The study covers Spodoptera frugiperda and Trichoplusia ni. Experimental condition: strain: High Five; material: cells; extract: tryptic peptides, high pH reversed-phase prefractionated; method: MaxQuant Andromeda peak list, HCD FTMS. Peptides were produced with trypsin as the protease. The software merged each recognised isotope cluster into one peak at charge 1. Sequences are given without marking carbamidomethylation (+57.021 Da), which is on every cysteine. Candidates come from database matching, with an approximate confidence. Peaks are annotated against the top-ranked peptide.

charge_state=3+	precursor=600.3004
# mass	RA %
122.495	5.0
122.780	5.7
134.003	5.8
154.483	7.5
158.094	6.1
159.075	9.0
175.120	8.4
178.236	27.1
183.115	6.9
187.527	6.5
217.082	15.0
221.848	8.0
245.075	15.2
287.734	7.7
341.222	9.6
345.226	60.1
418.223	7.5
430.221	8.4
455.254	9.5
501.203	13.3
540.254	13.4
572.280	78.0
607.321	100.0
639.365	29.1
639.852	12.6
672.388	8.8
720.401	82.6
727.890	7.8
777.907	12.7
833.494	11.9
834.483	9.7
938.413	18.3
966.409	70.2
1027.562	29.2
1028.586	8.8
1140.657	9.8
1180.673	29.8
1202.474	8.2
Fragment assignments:
| m/z | ion |
|---|---|
| 175.120 | y1 |
| 345.226 | y3 |
| 607.321 | y5 |
| 720.401 | y6 |
| 833.494 | y7 |
| 1027.562 | y9 |
| 1140.657 | y10 |
| 639.365 | y11²⁺ |
| 777.907 | y13²⁺ |
| 245.075 | b2 |
| 966.409 | b8 |
| 540.254 | b9²⁺ |
| 158.094 | y1-NH3 |
| 217.082 | a2 |
| 938.413 | a8 |
Potential peptides:
  N(deam)ENYHLGHLIFDGLR 0.95
PTMs: deamidation on N1
Formula: C81H119N23O24
Theoretical neutral mass: 1797.8798 Da
Error: -0.3 ppm
Bonds covered: 9 of 14
Taxon: Trichoplusia ni
Measured neutral mass: 1797.879 Da
Stretches of unproven order: N1-E2, N3-Y4, G7-H8, F11-D12, G13-L14